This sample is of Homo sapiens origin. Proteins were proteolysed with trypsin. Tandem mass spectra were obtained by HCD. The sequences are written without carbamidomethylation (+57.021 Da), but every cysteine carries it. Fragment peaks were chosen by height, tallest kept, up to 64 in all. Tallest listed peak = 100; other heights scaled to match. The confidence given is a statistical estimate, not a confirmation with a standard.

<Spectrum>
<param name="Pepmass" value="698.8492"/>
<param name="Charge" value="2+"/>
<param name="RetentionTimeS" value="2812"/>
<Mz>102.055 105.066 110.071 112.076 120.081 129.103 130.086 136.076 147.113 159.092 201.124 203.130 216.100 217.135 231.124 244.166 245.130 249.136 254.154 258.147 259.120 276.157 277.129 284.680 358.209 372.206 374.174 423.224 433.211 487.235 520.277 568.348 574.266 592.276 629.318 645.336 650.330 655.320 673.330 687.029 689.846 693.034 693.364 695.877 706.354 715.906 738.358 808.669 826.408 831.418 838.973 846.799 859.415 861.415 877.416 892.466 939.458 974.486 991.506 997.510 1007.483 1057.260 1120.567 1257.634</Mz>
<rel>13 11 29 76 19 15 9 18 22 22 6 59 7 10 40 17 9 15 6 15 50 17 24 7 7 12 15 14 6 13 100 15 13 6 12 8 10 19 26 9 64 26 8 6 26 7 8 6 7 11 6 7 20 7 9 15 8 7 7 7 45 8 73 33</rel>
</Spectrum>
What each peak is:
y1 +K 147.113
y2 +E 276.157
y3 +F 423.224
y4 +P 520.277
y5 +W 706.354
y7 +SV 892.466
y8 +D 1007.483
y9 +I 1120.567
y10 +H 1257.634
y10^2 629.318
b2 +(ac)-PH 277.129
b5 +IDS 592.276
b7 +VW 877.416
b8 +P 974.486
y1-H2O 129.103
y1-NH3 130.086
y2-H2O 258.147
b2-H2O 259.120
b3-H2O 372.206
b4-H2O 487.235
b5-H2O 574.266
b6-H2O 673.330
b7-H2O 859.415
a1 112.076
a2 249.136
parent-H2O^2 689.846
int PF-CO 217.135
int PF 245.130
int PFE 374.174
immonium E 102.055
immonium H 110.071
immonium F 120.081
immonium W 159.092
What it could be:
  (ac)-PHIDSVWPFEK (confidence 99%)
Calculated monoisotopic mass: 1395.6823 Da | Explained intensity: 69% | Organism: Homo sapiens | Measured neutral mass: 1395.684 Da | Stretches of unproven order: none